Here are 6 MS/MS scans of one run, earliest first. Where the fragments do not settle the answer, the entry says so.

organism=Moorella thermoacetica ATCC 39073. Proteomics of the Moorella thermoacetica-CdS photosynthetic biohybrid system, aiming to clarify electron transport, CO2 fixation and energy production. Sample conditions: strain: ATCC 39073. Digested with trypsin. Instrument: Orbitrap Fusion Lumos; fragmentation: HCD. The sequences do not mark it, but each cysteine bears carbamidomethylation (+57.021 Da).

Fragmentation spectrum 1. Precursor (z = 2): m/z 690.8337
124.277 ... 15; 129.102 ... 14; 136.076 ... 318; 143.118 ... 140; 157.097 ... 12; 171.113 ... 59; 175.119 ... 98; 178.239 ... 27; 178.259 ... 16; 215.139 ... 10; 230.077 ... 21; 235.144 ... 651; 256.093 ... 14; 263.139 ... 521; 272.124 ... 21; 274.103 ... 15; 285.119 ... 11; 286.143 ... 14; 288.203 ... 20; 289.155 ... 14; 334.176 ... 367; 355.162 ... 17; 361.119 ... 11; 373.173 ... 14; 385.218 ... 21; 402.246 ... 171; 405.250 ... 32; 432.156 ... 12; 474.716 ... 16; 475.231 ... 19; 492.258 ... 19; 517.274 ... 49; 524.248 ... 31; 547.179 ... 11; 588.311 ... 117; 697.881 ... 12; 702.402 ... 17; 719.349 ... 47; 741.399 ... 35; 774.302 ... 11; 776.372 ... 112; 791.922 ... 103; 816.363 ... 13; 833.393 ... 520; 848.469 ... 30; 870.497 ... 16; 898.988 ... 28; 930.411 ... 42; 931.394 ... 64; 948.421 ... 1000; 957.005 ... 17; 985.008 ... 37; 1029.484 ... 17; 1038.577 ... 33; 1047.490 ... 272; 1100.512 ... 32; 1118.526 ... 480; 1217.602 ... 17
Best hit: YVAVDGGMADNIR
Chance of being right: 0.99
Peak identities:
124.277 ... 15 ?; 129.102 ... 14 ?; 136.076 ... 318 imm(Y); 143.118 ... 140 int VA-CO; 157.097 ... 12 ?; 171.113 ... 59 int VA; 175.119 ... 98 y1; 178.239 ... 27 ?; 178.259 ... 16 ?; 215.139 ... 10 ?; 230.077 ... 21 int DN; 235.144 ... 651 a2; 256.093 ... 14 ?; 263.139 ... 521 b2; 272.124 ... 21 int VDG; 274.103 ... 15 ?; 285.119 ... 11 ?; 286.143 ... 14 ?; 288.203 ... 20 y2; 289.155 ... 14 ?; 334.176 ... 367 b3; 355.162 ... 17 ?; 361.119 ... 11 int DGGM; 373.173 ... 14 ?; 385.218 ... 21 y3-NH3; 402.246 ... 171 y3; 405.250 ... 32 ?; 432.156 ... 12 int MADN; 474.716 ... 16 y9++; 475.231 ... 19 ?; 492.258 ... 19 ?; 517.274 ... 49 y4; 524.248 ... 31 y10++; 547.179 ... 11 ?; 588.311 ... 117 y5; 697.881 ... 12 ?; 702.402 ... 17 ?; 719.349 ... 47 y6; 741.399 ... 35 ?; 774.302 ... 11 ?; 776.372 ... 112 y7; 791.922 ... 103 ?; 816.363 ... 13 y8-NH3; 833.393 ... 520 y8; 848.469 ... 30 ?; 870.497 ... 16 ?; 898.988 ... 28 ?; 930.411 ... 42 y9-H2O; 931.394 ... 64 y9-NH3; 948.421 ... 1000 y9; 957.005 ... 17 ?; 985.008 ... 37 ?; 1029.484 ... 17 y10-H2O; 1038.577 ... 33 ?; 1047.490 ... 272 y10; 1100.512 ... 32 y11-H2O; 1118.526 ... 480 y11; 1217.602 ... 17 y12

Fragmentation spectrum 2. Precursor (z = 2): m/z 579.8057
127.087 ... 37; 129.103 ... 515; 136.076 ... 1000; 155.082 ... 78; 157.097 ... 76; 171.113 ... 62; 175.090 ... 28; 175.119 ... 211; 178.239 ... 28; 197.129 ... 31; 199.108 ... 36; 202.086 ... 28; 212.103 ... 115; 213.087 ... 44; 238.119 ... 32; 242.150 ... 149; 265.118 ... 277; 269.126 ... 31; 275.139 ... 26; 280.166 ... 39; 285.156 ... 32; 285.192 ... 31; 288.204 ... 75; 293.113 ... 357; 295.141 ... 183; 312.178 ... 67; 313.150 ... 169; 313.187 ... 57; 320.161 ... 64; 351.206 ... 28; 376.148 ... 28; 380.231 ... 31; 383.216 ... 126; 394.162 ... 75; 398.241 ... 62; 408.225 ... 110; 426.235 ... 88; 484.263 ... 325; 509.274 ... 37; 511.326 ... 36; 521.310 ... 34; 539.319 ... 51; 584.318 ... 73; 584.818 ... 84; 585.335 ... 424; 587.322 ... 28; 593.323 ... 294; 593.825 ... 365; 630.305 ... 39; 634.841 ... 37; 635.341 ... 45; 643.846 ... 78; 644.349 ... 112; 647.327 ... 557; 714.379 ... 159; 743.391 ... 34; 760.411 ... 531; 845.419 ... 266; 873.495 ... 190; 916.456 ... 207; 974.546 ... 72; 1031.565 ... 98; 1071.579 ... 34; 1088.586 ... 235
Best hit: AGLAMEPAELR selected as M+1
Chance of being right: 0.99
Peak identities:
127.087 ... 37 ?; 129.103 ... 515 ?; 136.076 ... 1000 ?; 155.082 ... 78 ?; 157.097 ... 76 ?; 171.113 ... 62 ?; 175.090 ... 28 ?; 175.119 ... 211 y1; 178.239 ... 28 ?; 197.129 ... 31 ?; 199.108 ... 36 ?; 202.086 ... 28 ?; 212.103 ... 115 ?; 213.087 ... 44 ?; 238.119 ... 32 ?; 242.150 ... 149 b3; 265.118 ... 277 ?; 269.126 ... 31 ?; 275.139 ... 26 ?; 280.166 ... 39 ?; 285.156 ... 32 ?; 285.192 ... 31 a4; 288.204 ... 75 y2; 293.113 ... 357 ?; 295.141 ... 183 ?; 312.178 ... 67 ?; 313.150 ... 169 ?; 313.187 ... 57 b4; 320.161 ... 64 ?; 351.206 ... 28 ?; 376.148 ... 28 ?; 380.231 ... 31 ?; 383.216 ... 126 ?; 394.162 ... 75 ?; 398.241 ... 62 ?; 408.225 ... 110 ?; 426.235 ... 88 ?; 484.263 ... 325 ?; 509.274 ... 37 ?; 511.326 ... 36 ?; 521.310 ... 34 ?; 539.319 ... 51 ?; 584.318 ... 73 ?; 584.818 ... 84 ?; 585.335 ... 424 y5; 587.322 ... 28 ?; 593.323 ... 294 ?; 593.825 ... 365 ?; 630.305 ... 39 ?; 634.841 ... 37 ?; 635.341 ... 45 ?; 643.846 ... 78 ?; 644.349 ... 112 ?; 647.327 ... 557 ?; 714.379 ... 159 y6; 743.391 ... 34 ?; 760.411 ... 531 ?; 845.419 ... 266 y7; 873.495 ... 190 ?; 916.456 ... 207 y8; 974.546 ... 72 ?; 1031.565 ... 98 ?; 1071.579 ... 34 ?; 1088.586 ... 235 ?

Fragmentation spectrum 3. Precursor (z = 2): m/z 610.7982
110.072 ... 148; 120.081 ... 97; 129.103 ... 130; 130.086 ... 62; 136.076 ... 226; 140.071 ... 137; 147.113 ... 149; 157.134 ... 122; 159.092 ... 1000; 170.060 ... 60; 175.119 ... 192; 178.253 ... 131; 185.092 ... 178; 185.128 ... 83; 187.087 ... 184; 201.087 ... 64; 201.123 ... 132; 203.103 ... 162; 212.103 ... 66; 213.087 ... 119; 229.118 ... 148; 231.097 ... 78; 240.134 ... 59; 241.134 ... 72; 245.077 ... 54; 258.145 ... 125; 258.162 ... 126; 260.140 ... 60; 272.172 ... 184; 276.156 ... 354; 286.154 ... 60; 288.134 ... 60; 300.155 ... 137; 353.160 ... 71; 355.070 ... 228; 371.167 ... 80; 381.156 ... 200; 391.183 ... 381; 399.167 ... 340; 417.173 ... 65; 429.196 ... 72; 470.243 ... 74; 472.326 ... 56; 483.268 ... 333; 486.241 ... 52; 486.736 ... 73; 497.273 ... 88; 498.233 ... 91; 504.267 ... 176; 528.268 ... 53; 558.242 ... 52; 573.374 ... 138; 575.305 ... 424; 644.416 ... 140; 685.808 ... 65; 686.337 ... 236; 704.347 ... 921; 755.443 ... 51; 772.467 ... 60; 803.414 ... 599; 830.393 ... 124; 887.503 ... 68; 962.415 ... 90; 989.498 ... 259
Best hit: ETWVEAIDEK selected as M+1
Chance of being right: 0.99
Peak identities:
110.072 ... 148 ?; 120.081 ... 97 ?; 129.103 ... 130 y1-H2O; 130.086 ... 62 y1-NH3; 136.076 ... 226 ?; 140.071 ... 137 ?; 147.113 ... 149 y1; 157.134 ... 122 int AI-CO; 159.092 ... 1000 imm(W); 170.060 ... 60 ?; 175.119 ... 192 ?; 178.253 ... 131 ?; 185.092 ... 178 ?; 185.128 ... 83 int AI; 187.087 ... 184 ?; 201.087 ... 64 int EA; 201.123 ... 132 int VE-CO; 203.103 ... 162 a2; 212.103 ... 66 ?; 213.087 ... 119 b2-H2O; 229.118 ... 148 int VE; 231.097 ... 78 b2; 240.134 ... 59 ?; 241.134 ... 72 ?; 245.077 ... 54 int DE; 258.145 ... 125 y2-H2O; 258.162 ... 126 int WV-CO; 260.140 ... 60 int TW-CO; 272.172 ... 184 ?; 276.156 ... 354 y2; 286.154 ... 60 int WV; 288.134 ... 60 int TW; 300.155 ... 137 int VEA; 353.160 ... 71 ?; 355.070 ... 228 ?; 371.167 ... 80 ?; 381.156 ... 200 ?; 391.183 ... 381 y3; 399.167 ... 340 b3-H2O; 417.173 ... 65 b3; 429.196 ... 72 int EAID; 470.243 ... 74 ?; 472.326 ... 56 ?; 483.268 ... 333 ?; 486.241 ... 52 y8-H2O++; 486.736 ... 73 y8-NH3++; 497.273 ... 88 ?; 498.233 ... 91 b4-H2O; 504.267 ... 176 y4; 528.268 ... 53 ?; 558.242 ... 52 ?; 573.374 ... 138 ?; 575.305 ... 424 y5; 644.416 ... 140 ?; 685.808 ... 65 ?; 686.337 ... 236 y6-H2O; 704.347 ... 921 y6; 755.443 ... 51 ?; 772.467 ... 60 ?; 803.414 ... 599 y7; 830.393 ... 124 ?; 887.503 ... 68 ?; 962.415 ... 90 ?; 989.498 ... 259 y8

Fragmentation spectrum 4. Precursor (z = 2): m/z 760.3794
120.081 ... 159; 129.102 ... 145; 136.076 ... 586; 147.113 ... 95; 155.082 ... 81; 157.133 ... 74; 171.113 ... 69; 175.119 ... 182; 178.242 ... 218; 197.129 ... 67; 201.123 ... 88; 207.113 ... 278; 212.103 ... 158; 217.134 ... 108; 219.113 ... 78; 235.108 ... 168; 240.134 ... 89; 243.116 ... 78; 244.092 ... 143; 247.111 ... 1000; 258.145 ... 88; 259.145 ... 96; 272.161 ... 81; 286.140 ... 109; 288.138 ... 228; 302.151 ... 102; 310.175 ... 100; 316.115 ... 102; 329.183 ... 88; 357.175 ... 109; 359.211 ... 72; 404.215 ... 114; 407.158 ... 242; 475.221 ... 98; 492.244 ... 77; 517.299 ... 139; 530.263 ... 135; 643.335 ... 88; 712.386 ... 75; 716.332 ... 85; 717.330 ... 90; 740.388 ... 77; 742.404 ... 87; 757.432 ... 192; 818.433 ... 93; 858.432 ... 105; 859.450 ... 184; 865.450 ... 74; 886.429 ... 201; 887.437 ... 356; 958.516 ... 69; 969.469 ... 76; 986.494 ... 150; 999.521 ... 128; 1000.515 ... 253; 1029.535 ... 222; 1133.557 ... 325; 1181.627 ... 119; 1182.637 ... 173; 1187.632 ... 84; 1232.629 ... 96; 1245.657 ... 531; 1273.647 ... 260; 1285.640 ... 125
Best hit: YAGDIIGLADGYYK selected as M+1
Chance of being right: 0.95
Peak identities:
120.081 ... 159 ?; 129.102 ... 145 y1-H2O; 136.076 ... 586 imm(Y); 147.113 ... 95 y1; 155.082 ... 81 ?; 157.133 ... 74 ?; 171.113 ... 69 ?; 175.119 ... 182 ?; 178.242 ... 218 ?; 197.129 ... 67 ?; 201.123 ... 88 ?; 207.113 ... 278 a2; 212.103 ... 158 ?; 217.134 ... 108 ?; 219.113 ... 78 ?; 235.108 ... 168 b2; 240.134 ... 89 ?; 243.116 ... 78 ?; 244.092 ... 143 ?; 247.111 ... 1000 ?; 258.145 ... 88 ?; 259.145 ... 96 ?; 272.161 ... 81 ?; 286.140 ... 109 ?; 288.138 ... 228 ?; 302.151 ... 102 ?; 310.175 ... 100 y2; 316.115 ... 102 ?; 329.183 ... 88 ?; 357.175 ... 109 ?; 359.211 ... 72 ?; 404.215 ... 114 ?; 407.158 ... 242 b4; 475.221 ... 98 ?; 492.244 ... 77 ?; 517.299 ... 139 ?; 530.263 ... 135 y4; 643.335 ... 88 ?; 712.386 ... 75 ?; 716.332 ... 85 y6; 717.330 ... 90 y6 iso1; 740.388 ... 77 ?; 742.404 ... 87 ?; 757.432 ... 192 ?; 818.433 ... 93 ?; 858.432 ... 105 ?; 859.450 ... 184 ?; 865.450 ... 74 ?; 886.429 ... 201 y8; 887.437 ... 356 y8 iso1; 958.516 ... 69 ?; 969.469 ... 76 ?; 986.494 ... 150 ?; 999.521 ... 128 y9; 1000.515 ... 253 ?; 1029.535 ... 222 ?; 1133.557 ... 325 ?; 1181.627 ... 119 ?; 1182.637 ... 173 ?; 1187.632 ... 84 ?; 1232.629 ... 96 ?; 1245.657 ... 531 ?; 1273.647 ... 260 ?; 1285.640 ... 125 ?

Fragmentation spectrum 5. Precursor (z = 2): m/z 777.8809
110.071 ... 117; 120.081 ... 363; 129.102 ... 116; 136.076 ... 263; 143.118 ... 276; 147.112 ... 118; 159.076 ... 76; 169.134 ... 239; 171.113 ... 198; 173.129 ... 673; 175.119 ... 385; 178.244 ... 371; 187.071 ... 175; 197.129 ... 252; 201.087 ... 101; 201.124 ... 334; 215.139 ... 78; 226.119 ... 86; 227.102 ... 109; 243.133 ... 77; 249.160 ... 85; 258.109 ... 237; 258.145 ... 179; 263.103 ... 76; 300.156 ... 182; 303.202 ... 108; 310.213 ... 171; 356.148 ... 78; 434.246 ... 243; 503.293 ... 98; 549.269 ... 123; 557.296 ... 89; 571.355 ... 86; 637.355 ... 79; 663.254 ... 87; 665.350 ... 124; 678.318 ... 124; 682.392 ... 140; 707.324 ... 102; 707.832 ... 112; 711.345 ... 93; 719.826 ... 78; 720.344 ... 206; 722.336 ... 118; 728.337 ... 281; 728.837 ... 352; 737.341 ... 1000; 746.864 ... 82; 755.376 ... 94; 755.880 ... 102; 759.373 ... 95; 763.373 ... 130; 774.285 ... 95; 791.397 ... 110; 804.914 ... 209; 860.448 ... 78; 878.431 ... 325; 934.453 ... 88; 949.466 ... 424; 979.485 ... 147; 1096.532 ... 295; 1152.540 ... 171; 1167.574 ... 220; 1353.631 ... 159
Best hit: SLGEAFASIEDMGVK selected as M+1
Chance of being right: 0.99
Peak identities:
110.071 ... 117 ?; 120.081 ... 363 imm(F); 129.102 ... 116 y1-H2O; 136.076 ... 263 ?; 143.118 ... 276 ?; 147.112 ... 118 y1; 159.076 ... 76 ?; 169.134 ... 239 ?; 171.113 ... 198 ?; 173.129 ... 673 a2; 175.119 ... 385 ?; 178.244 ... 371 ?; 187.071 ... 175 ?; 197.129 ... 252 ?; 201.087 ... 101 ?; 201.124 ... 334 b2; 215.139 ... 78 ?; 226.119 ... 86 ?; 227.102 ... 109 ?; 243.133 ... 77 ?; 249.160 ... 85 ?; 258.109 ... 237 int GEA; 258.145 ... 179 b3; 263.103 ... 76 ?; 300.156 ... 182 int LGE; 303.202 ... 108 y3; 310.213 ... 171 ?; 356.148 ... 78 ?; 434.246 ... 243 y4; 503.293 ... 98 ?; 549.269 ... 123 y5; 557.296 ... 89 ?; 571.355 ... 86 ?; 637.355 ... 79 ?; 663.254 ... 87 ?; 665.350 ... 124 ?; 678.318 ... 124 y6; 682.392 ... 140 ?; 707.324 ... 102 ?; 707.832 ... 112 ?; 711.345 ... 93 ?; 719.826 ... 78 ?; 720.344 ... 206 ?; 722.336 ... 118 ?; 728.337 ... 281 ?; 728.837 ... 352 ?; 737.341 ... 1000 ?; 746.864 ... 82 ?; 755.376 ... 94 ?; 755.880 ... 102 ?; 759.373 ... 95 ?; 763.373 ... 130 b8; 774.285 ... 95 ?; 791.397 ... 110 y7; 804.914 ... 209 ?; 860.448 ... 78 ?; 878.431 ... 325 y8; 934.453 ... 88 ?; 949.466 ... 424 y9; 979.485 ... 147 ?; 1096.532 ... 295 y10; 1152.540 ... 171 ?; 1167.574 ... 220 y11; 1353.631 ... 159 y13

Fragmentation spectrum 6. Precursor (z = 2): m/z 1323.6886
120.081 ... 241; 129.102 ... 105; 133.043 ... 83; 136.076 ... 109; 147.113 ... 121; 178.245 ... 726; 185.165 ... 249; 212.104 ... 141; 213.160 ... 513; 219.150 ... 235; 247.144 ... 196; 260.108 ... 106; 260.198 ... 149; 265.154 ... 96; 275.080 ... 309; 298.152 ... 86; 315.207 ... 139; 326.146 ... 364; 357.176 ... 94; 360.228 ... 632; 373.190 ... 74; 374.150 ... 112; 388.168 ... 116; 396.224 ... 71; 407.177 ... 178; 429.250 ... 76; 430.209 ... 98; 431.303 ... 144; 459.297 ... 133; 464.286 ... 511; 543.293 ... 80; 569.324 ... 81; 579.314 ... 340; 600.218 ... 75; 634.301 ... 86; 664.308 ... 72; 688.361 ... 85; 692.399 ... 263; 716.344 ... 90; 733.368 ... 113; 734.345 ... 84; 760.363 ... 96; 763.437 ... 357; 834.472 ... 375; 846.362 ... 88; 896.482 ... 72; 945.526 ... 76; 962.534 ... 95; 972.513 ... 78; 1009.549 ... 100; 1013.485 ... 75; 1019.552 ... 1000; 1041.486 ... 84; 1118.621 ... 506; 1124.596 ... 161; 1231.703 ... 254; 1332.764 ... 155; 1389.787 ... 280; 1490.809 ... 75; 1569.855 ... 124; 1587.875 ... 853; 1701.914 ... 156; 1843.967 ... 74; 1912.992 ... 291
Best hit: LVFVCNPNNPTGTIVGQAALDGFLK selected as M+1
Chance of being right: 0.75
Lower-ranked matches: LVFVCN(deam)PNNPTGTIVGQAALDGFLK (prob. 0.15); LVFVCNPN(deam)NPTGTIVGQAALDGFLK (prob. 0.10)
The 1 Da shift has two readings: isotope or deamidation.
Peak identities (best match):
120.081 ... 241 imm(F); 129.102 ... 105 y1-H2O; 133.043 ... 83 imm(C(cam)); 136.076 ... 109 ?; 147.113 ... 121 y1; 178.245 ... 726 ?; 185.165 ... 249 a2; 212.104 ... 141 int NP; 213.160 ... 513 b2; 219.150 ... 235 int VF-CO; 247.144 ... 196 int VF; 260.108 ... 106 int VC; 260.198 ... 149 y2; 265.154 ... 96 ?; 275.080 ... 309 int CN; 298.152 ... 86 ?; 315.207 ... 139 ?; 326.146 ... 364 int NPN; 357.176 ... 94 int PTGT; 360.228 ... 632 b3; 373.190 ... 74 ?; 374.150 ... 112 int VCN; 388.168 ... 116 ?; 396.224 ... 71 ?; 407.177 ... 178 int FVC; 429.250 ... 76 ?; 430.209 ... 98 ?; 431.303 ... 144 a4; 459.297 ... 133 b4; 464.286 ... 511 y4; 543.293 ... 80 ?; 569.324 ... 81 ?; 579.314 ... 340 y5; 600.218 ... 75 ?; 634.301 ... 86 ?; 664.308 ... 72 ?; 688.361 ... 85 ?; 692.399 ... 263 y6; 716.344 ... 90 b6-NH3; 733.368 ... 113 b6; 734.345 ... 84 ?; 760.363 ... 96 ?; 763.437 ... 357 y7; 834.472 ... 375 y8; 846.362 ... 88 ?; 896.482 ... 72 ?; 945.526 ... 76 ?; 962.534 ... 95 y9; 972.513 ... 78 ?; 1009.549 ... 100 ?; 1013.485 ... 75 ?; 1019.552 ... 1000 y10; 1041.486 ... 84 b9-NH3; 1118.621 ... 506 y11; 1124.596 ... 161 ?; 1231.703 ... 254 y12; 1332.764 ... 155 y13; 1389.787 ... 280 y14; 1490.809 ... 75 y15; 1569.855 ... 124 y16-H2O; 1587.875 ... 853 y16; 1701.914 ... 156 y17; 1843.967 ... 74 ?; 1912.992 ... 291 y19